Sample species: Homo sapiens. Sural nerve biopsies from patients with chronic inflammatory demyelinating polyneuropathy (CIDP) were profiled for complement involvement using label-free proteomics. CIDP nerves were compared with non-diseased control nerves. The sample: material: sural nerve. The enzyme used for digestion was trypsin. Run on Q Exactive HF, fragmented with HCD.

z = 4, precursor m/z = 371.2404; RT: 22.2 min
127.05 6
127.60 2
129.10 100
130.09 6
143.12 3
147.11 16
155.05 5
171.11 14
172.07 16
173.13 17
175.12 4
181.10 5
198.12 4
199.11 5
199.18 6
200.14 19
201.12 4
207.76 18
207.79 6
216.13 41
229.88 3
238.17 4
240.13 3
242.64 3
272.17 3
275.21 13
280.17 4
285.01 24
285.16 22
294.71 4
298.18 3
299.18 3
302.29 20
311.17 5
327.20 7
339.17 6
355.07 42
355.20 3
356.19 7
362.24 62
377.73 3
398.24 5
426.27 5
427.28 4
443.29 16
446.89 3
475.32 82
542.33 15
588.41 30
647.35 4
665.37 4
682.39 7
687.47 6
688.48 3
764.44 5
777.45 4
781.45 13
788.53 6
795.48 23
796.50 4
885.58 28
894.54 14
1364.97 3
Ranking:
* LGNLAKPTVIISKK 99%
Formula: C68H124N18O18; Calculated monoisotopic mass: 1480.9341 Da; Mass error: -1.1 ppm; Matched intensity: 72%; Cleavages seen: 11 of 13; Taxon: Homo sapiens; Precursor neutral mass: 1480.932 Da; Order not shown by the fragments: L1-G2, A5-K6
Assignments: y1-H2O at 129.10 | y4 at 475.32 | y3 at 362.24 | internal SK at 216.13 | y5 at 588.41 | y8 at 885.58 | b8 at 795.48 | b3 at 285.16 | internal AK at 200.14 | internal TV-CO at 173.13 | y8 2+ at 443.29 | y1 at 147.11 | internal GN at 172.07 | b2 at 171.11 | b9 at 894.54 | y2 at 275.21 | internal KPT at 327.20 | internal GNLA at 356.19 | y1-NH3 at 130.09 | y7 at 788.53 | y6 at 687.47 | internal KPTV at 426.27 | b4 at 398.24 | internal PT-H2O at 181.10 | internal PT at 199.11 | internal SK-H2O at 198.12 | internal PTV-H2O at 280.17 | b8-H2O at 777.45 | y4 2+ at 238.17 | internal TV at 201.12 | y5 2+ at 294.71 | a2 at 143.12 | internal PTV at 298.18